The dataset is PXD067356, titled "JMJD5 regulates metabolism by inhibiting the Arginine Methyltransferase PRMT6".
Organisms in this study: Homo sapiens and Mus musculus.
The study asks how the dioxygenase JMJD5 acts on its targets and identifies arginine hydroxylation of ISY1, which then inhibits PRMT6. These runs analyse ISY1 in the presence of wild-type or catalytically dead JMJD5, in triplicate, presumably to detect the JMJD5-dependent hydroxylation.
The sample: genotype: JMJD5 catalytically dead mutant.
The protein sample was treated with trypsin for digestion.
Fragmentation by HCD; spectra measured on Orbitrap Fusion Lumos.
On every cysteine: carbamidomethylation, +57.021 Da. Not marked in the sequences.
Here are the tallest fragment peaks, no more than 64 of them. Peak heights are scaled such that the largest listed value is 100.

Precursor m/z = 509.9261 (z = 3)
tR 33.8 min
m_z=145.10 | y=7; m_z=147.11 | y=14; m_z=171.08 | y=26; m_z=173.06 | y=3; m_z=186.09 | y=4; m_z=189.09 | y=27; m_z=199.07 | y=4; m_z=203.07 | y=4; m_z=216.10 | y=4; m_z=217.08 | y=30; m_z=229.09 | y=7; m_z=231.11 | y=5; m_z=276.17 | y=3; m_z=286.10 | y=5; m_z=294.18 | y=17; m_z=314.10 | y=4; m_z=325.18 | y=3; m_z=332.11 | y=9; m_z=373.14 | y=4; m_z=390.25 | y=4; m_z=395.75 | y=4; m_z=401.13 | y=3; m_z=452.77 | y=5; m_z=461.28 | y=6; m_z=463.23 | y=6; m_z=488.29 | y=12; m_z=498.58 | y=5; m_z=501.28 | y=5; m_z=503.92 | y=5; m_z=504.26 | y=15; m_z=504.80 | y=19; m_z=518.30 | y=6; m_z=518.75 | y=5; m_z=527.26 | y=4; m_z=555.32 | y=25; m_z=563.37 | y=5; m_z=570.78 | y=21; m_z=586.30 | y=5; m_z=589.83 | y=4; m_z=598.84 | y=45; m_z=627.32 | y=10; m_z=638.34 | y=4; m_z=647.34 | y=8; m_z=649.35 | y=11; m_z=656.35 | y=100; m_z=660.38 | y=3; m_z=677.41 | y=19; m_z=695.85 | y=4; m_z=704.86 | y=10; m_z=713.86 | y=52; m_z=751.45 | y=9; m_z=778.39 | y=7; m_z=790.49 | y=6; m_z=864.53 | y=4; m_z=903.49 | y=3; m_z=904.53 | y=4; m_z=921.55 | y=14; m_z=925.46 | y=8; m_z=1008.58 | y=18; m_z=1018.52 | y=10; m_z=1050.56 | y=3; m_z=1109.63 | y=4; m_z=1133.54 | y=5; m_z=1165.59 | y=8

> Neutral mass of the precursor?
It comes to 1526.756 Da, via (m/z − 1.00728) × 3.

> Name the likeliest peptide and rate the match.
TDDSTSGLTRSIFK
Confidence: 0.99

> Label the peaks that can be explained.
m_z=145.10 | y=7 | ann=?; m_z=147.11 | y=14 | ann=y1; m_z=171.08 | y=26 | ann=?; m_z=173.06 | y=3 | ann=?; m_z=186.09 | y=4 | ann=?; m_z=189.09 | y=27 | ann=a2; m_z=199.07 | y=4 | ann=b2-18; m_z=203.07 | y=4 | ann=internal DS; m_z=216.10 | y=4 | ann=?; m_z=217.08 | y=30 | ann=b2; m_z=229.09 | y=7 | ann=?; m_z=231.11 | y=5 | ann=?; m_z=276.17 | y=3 | ann=y2-18; m_z=286.10 | y=5 | ann=?; m_z=294.18 | y=17 | ann=y2; m_z=314.10 | y=4 | ann=b3-18; m_z=325.18 | y=3 | ann=?; m_z=332.11 | y=9 | ann=b3; m_z=373.14 | y=4 | ann=?; m_z=390.25 | y=4 | ann=?; m_z=395.75 | y=4 | ann=?; m_z=401.13 | y=3 | ann=b4-18; m_z=452.77 | y=5 | ann=?; m_z=461.28 | y=6 | ann=y8^2+; m_z=463.23 | y=6 | ann=?; m_z=488.29 | y=12 | ann=?; m_z=498.58 | y=5 | ann=?; m_z=501.28 | y=5 | ann=?; m_z=503.92 | y=5 | ann=precursor-18^3+; m_z=504.26 | y=15 | ann=precursor-17^3+; m_z=504.80 | y=19 | ann=y9^2+; m_z=518.30 | y=6 | ann=?; m_z=518.75 | y=5 | ann=?; m_z=527.26 | y=4 | ann=?; m_z=555.32 | y=25 | ann=y10^2+; m_z=563.37 | y=5 | ann=?; m_z=570.78 | y=21 | ann=?; m_z=586.30 | y=5 | ann=?; m_z=589.83 | y=4 | ann=y11-18^2+; m_z=598.84 | y=45 | ann=y11^2+; m_z=627.32 | y=10 | ann=?; m_z=638.34 | y=4 | ann=?; m_z=647.34 | y=8 | ann=y12-18^2+; m_z=649.35 | y=11 | ann=?; m_z=656.35 | y=100 | ann=y12^2+; m_z=660.38 | y=3 | ann=?; m_z=677.41 | y=19 | ann=?; m_z=695.85 | y=4 | ann=?; m_z=704.86 | y=10 | ann=y13-18^2+; m_z=713.86 | y=52 | ann=y13^2+; m_z=751.45 | y=9 | ann=y6; m_z=778.39 | y=7 | ann=?; m_z=790.49 | y=6 | ann=?; m_z=864.53 | y=4 | ann=y7; m_z=903.49 | y=3 | ann=?; m_z=904.53 | y=4 | ann=y8-17; m_z=921.55 | y=14 | ann=y8; m_z=925.46 | y=8 | ann=?; m_z=1008.58 | y=18 | ann=y9; m_z=1018.52 | y=10 | ann=?; m_z=1050.56 | y=3 | ann=?; m_z=1109.63 | y=4 | ann=y10; m_z=1133.54 | y=5 | ann=?; m_z=1165.59 | y=8 | ann=?
Further peaks fit a co-eluting peptide: QFLSQFEMQSRK (3+), giving 390.25 y3, 518.30 y4, 649.35 y5, 778.39 y6, 925.46 y7